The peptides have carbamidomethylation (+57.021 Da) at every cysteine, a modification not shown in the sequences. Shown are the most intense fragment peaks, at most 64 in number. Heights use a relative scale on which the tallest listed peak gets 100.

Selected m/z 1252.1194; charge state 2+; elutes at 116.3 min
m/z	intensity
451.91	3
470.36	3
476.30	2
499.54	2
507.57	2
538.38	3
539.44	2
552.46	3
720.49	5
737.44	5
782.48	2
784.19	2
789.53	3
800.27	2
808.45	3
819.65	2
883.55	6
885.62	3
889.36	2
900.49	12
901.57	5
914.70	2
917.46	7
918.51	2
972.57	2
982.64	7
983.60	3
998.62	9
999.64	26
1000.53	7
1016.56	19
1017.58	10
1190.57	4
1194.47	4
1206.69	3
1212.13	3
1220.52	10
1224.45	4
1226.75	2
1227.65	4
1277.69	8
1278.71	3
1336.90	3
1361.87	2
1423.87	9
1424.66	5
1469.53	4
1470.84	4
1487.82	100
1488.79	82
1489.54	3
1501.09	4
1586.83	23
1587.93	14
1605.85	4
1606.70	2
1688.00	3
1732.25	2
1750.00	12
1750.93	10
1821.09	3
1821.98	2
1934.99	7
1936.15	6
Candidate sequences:
1) GNAQVVNAYVPLSEM(ox)FGYATSLR (very likely, 90%)
Formula: C111H171N29O35S
Calculated mass: 2502.2213 Da
Share of listed intensity explained: 73%
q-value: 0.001
Residues the ladder does not order: G1-V5, P11-L12, E14-A19, T20-R23
Interpreted peaks: {"470.36": "b5", "476.30": "y4", "552.46": "b6-NH3", "737.44": "b8-NH3", "900.49": "b9-NH3", "901.57": "b9-NH3 iso1", "917.46": "b9", "918.51": "b9 iso1", "998.62": "b10-H2O", "999.64": "b10-NH3", "1000.53": "b10-NH3 iso1", "1016.56": "b10", "1190.57": "y10", "1226.75": "b12", "1277.69": "y11", "1278.71": "y11 iso1", "1470.84": "y13-NH3", "1487.82": "y13", "1488.79": "y13 iso1", "1586.83": "y14", "1587.93": "y14 iso1", "1750.00": "y15", "1750.93": "y15 iso1", "1821.09": "y16", "1821.98": "y16 iso1", "1934.99": "y17", "1936.15": "y17 iso1"}

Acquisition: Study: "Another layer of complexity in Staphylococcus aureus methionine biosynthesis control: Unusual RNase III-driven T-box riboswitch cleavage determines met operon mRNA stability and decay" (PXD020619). Species: Staphylococcus aureus subsp. aureus str. Newman. Glass-bead lysis, TCEP reduction, iodoacetamide alkylation, tryptic in-solution digest, C18 ZipTip desalting; nanoLC (20 cm C18, 180 min acetonitrile gradient) on Orbitrap Elite/Velos Pro, full scan at 60,000 resolution, top-20 CID MS/MS in ion trap. Digestion of the proteins employed trypsin. Fragment ions were generated by CID. Expect fragment mass errors of up to 0.5 m/z.